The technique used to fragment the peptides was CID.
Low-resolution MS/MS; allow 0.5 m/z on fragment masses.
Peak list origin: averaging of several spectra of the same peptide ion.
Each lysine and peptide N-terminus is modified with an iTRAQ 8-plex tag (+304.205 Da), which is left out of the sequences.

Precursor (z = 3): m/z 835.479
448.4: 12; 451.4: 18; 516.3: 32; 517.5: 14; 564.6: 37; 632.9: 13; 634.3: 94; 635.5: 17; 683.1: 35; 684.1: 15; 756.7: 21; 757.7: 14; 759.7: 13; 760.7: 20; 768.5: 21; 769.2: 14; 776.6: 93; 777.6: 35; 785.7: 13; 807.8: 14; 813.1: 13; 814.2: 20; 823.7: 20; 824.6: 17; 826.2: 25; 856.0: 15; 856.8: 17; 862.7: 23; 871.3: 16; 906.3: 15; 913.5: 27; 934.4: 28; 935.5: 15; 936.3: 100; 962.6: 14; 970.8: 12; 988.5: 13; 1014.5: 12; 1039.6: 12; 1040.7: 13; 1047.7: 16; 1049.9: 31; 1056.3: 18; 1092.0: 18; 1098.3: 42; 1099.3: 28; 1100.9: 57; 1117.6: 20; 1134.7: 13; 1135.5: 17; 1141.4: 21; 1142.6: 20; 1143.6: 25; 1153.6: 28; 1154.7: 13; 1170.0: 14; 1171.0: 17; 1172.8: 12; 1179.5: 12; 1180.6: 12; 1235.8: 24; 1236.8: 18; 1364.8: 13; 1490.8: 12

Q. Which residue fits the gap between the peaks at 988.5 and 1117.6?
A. Delta = 129.1; match: glutamate (E) (residue mass 129.0).

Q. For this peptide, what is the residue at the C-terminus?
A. It is lysine (K).

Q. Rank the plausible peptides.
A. TLDPSLGEFILTHPDIK
Est. probability: 99%

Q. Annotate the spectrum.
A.
936.3,y14++
634.3,b3
776.6,y4
564.6,y2 or y7++
777.6,y4 iso1
1049.9,y16++
913.5,y5 or b14++
1117.6,b8
451.4,y1
635.5,b3 iso1
856.0,b13-H2O++
632.9,b9++
988.5,b7
1014.5,y6
1490.8,b11